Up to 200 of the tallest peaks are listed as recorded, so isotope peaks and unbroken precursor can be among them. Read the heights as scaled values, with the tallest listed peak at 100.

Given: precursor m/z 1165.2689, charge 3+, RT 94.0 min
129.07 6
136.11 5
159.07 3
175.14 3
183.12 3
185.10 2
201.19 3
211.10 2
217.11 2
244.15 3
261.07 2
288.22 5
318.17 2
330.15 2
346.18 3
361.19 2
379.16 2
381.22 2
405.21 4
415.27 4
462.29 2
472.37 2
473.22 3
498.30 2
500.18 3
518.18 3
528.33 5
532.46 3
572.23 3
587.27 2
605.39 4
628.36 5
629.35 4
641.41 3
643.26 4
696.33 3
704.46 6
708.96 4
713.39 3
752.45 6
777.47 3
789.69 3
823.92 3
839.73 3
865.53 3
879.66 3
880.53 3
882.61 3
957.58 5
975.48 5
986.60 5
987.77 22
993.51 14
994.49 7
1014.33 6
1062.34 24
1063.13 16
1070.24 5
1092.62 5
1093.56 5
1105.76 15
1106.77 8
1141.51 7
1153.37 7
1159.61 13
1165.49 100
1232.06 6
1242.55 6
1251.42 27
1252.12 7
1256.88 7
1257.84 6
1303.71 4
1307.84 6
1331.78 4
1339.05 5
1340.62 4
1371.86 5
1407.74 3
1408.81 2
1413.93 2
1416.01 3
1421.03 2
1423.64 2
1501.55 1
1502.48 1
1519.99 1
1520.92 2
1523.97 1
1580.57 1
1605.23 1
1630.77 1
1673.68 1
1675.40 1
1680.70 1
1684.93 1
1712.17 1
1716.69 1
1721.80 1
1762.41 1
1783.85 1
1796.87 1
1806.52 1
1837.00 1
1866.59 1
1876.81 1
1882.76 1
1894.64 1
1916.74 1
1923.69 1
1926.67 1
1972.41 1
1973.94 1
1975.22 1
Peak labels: 217.11 b2 | 244.15 y2-NH3 | 261.07 y2 | 346.18 b3 | 405.21 y4 | 500.18 b5-H2O | 518.18 b5 | 587.27 y6-H2O | 605.39 y6 | 704.46 b13²⁺ | 865.53 y8 | 882.61 y17²⁺ | 975.48 b9-H2O | 987.77 y19²⁺ | 993.51 b9 | 994.49 b9 13C | 1093.56 y31³⁺ | 1159.61 p-H2O³⁺ | 1251.42 y24²⁺ | 1303.71 y12 | 1307.84 y25²⁺ | 1407.74 b13 | 1408.81 b13 13C | 1520.92 b14 | 1973.94 y19
Peptide call: TDEATFSKIPIGFIPLGQTSSLSHTLFAESGNK
Estimated confidence: near certain, 99%
Elemental formula: C157H245N39O51
Theoretical neutral mass: 3492.7777 Da
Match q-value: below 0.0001
From protein: Acylglycerol kinase, mitochondrial (Agk, Q9ESW4)
Position in protein: 139-171
Stretches of unproven order: T1-D2, A4-T5, F6-K8, P10-F13, P15-L16, G17-S21, L22-T25, L26-F27, A28-E29, S30-G31, N32-K33

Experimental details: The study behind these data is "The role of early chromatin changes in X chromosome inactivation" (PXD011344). Material from Mus musculus was analysed. The sample: strain: TX1072 female embryonic stem cell line or derived clone; material: embryonic stem cell nuclear extract; extract: anti-FLAG immunoprecipitation, on-bead digest. Protease used: trypsin. Precursors were fragmented using HCD; instrument: Orbitrap Fusion. Fragments were measured at unit resolution, so match them within 0.5 m/z.